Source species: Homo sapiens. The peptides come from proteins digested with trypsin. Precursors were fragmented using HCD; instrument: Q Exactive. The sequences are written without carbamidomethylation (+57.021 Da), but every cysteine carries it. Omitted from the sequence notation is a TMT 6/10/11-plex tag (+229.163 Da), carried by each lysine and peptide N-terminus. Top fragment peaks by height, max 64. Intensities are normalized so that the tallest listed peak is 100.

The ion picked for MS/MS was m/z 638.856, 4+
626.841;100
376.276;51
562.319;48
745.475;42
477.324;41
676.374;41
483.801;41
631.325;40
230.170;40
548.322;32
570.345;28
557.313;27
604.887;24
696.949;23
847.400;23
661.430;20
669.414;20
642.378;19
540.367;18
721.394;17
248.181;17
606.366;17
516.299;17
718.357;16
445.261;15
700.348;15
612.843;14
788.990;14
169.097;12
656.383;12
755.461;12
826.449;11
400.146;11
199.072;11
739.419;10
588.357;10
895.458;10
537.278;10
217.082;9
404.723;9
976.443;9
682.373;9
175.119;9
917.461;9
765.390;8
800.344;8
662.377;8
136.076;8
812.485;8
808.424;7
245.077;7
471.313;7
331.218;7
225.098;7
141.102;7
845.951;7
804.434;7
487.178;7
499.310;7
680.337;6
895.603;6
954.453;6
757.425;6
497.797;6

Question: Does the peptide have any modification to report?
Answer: Modifications to report: none.

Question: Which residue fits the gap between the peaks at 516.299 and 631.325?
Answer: The two peaks differ by 115.026; this matches aspartate (D), residue mass 115.027.

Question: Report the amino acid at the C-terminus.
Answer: K, that is, lysine.

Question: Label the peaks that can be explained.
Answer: y1 at 376.276, y5 at 895.603, y7²⁺ at 540.367, y8²⁺ at 604.887, y9²⁺ at 661.430, y10²⁺ at 696.949, y11²⁺ at 745.475, y12²⁺ at 788.990, b3 at 445.261, b4 at 516.299, b5 at 631.325, b6 at 718.357, b7 at 847.400, b8 at 976.443, b6-H2O at 700.348, cleaved tag at 230.170

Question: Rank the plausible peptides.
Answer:
1. GSAADSEESPAIEAIHLLRK	99%

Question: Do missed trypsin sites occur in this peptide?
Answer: It contains 1, located after R19.

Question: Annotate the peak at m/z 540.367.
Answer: m/z 540.367 corresponds to y7²⁺, i.e. the last 7 residues (AIHLLRK), charge 2+.

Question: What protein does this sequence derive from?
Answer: Delta-aminolevulinic acid dehydratase (ALAD, P13716), residues 91 to 110.